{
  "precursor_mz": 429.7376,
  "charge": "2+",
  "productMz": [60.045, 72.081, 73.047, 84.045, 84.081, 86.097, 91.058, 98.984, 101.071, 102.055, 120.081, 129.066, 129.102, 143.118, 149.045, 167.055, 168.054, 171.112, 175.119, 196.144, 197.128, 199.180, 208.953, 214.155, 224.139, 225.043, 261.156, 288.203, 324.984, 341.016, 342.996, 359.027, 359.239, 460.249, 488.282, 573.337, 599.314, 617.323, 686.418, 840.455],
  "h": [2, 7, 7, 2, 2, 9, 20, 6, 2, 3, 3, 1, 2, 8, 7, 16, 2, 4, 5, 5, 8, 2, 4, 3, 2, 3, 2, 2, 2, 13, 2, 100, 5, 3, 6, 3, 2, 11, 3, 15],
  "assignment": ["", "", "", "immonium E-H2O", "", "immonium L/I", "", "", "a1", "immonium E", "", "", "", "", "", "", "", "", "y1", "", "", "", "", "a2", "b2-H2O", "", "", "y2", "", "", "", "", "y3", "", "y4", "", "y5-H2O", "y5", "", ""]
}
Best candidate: QIEEAIR
Confidence: confident, 99%
Modified residues: none | Theoretical neutral mass: 857.4607 Da | Precursor error: -0.0 ppm | Share of listed intensity explained: 17% | Measured neutral mass: 857.461 Da | Residues whose order the peaks leave open: Q1-I2

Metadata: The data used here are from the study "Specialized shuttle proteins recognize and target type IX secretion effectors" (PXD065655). Organism(s): Flavobacterium johnsoniae. The study asks which PorP/SprF-like shuttle proteins recognize Type B C-terminal domains (CTDs) of type IX secretion substrates in Flavobacterium johnsoniae. Strains producing sfGFP fused to various CTDs, or periplasmic sfGFP as a control, were cross-linked and anti-GFP pull-downs were analysed by label-free quantitative proteomics, with three biological replicates each injected three times. Conditions of this sample: strain: CJ1827 (streptomycin-resistant derivative of ATCC 17061); material: cell lysate; medium: Casitone Yeast Extract (CYE); extract: anti-GFP co-immunoprecipitation after DSSO cross-linking. The peptides come from proteins digested with trypsin. Run on Q Exactive Plus. Fragment m/z values are singly charged equivalents where a charge could be assigned, and as recorded otherwise.